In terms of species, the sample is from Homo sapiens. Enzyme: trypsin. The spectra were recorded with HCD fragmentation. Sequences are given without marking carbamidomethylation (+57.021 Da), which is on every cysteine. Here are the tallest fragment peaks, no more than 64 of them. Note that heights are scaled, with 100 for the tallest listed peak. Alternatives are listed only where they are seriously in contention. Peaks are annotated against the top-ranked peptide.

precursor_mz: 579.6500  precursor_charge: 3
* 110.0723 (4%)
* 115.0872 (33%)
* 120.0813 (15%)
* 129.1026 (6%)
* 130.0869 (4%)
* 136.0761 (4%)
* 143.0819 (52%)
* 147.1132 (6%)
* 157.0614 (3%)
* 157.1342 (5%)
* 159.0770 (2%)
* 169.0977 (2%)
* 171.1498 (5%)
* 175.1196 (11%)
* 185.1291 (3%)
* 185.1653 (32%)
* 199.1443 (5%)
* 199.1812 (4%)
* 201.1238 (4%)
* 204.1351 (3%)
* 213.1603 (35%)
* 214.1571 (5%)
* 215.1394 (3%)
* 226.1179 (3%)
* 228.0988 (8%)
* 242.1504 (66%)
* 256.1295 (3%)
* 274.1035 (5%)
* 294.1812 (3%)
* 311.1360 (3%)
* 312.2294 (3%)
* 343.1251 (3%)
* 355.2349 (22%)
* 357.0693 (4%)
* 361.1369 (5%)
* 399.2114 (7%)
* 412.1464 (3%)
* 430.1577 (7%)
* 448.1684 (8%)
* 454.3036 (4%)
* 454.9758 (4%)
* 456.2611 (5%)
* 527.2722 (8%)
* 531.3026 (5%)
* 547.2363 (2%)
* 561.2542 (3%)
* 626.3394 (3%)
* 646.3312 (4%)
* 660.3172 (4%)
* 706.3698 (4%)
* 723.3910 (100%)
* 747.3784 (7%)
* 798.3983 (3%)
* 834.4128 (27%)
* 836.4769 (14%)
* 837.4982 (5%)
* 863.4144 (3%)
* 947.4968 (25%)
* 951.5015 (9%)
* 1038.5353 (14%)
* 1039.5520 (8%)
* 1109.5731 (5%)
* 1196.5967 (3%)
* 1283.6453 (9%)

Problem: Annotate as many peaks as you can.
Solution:
  175.1196 y1 +R
  399.2114 y3 +SH
  527.2722 y4 +Q
  626.3394 y5 +V
  723.3910 y6 +P
  836.4769 y7 +I
  951.5015 y8 +D
  1038.5353 y9 +S
  1109.5731 y10 +A
  1196.5967 y11 +S
  1283.6453 y12 +S
  143.0819 b1 +[+43.0058]-V
  242.1504 b2 +V
  355.2349 b3 +L
  454.3036 b4 +V
  706.3698 y6-NH3
  115.0872 a1
  214.1571 a2
  159.0770 internal SA
  185.1653 internal VL-CO
  213.1603 internal VL
  274.1035 internal ASD
  312.2294 internal VLV
  361.1369 internal SASD
  110.0723 H immonium

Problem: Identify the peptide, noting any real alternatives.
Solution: [+43.0058]-VVLVSSASDIPVQSHR (prob. 0.99)